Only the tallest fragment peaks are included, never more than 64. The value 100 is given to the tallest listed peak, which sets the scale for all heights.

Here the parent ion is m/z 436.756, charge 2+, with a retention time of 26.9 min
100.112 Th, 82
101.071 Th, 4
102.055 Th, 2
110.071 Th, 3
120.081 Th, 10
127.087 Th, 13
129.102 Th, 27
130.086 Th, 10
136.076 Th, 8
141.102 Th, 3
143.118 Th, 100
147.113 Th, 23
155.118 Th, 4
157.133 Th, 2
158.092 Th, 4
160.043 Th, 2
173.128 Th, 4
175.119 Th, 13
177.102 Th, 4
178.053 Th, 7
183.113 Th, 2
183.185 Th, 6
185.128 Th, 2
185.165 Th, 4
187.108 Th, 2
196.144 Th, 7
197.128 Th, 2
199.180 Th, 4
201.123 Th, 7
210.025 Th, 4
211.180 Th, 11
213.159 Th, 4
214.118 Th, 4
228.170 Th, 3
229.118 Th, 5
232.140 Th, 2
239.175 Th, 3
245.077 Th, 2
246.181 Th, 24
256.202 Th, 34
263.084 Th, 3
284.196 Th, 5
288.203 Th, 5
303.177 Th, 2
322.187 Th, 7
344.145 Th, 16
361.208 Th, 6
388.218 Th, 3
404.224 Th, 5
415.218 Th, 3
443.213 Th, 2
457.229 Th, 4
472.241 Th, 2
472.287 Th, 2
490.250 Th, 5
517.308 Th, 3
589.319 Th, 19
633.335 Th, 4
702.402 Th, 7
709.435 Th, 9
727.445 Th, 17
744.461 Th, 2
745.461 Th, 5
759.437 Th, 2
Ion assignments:
- 147.113: y1+
- 246.181: y2+
- 361.208: y3+
- 490.250: y4+
- 589.319: y5+
- 702.402: y6+
- 284.196: b2+
- 129.102: y1-H2O+
- 130.086: y1-NH3+
- 228.170: y2-H2O+
- 472.241: y4-H2O+
- 143.118: a1+
- 256.202: a2+
- 344.145: int VED
- 443.213: int VEDV
- 457.229: int IVED
- 102.055: E immonium
Likeliest peptide: [Carbamidomethyl]-LIVEDVK
Certainty: 0.70
Measured neutral mass: 871.497 Da

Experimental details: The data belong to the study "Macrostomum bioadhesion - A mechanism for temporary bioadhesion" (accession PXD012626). The sample was taken from Macrostomum lignano. The sample: strain: DV1; material: adhesive footprints. Digestion protease: trypsin. Instrument = Q Exactive; fragmentation = HCD.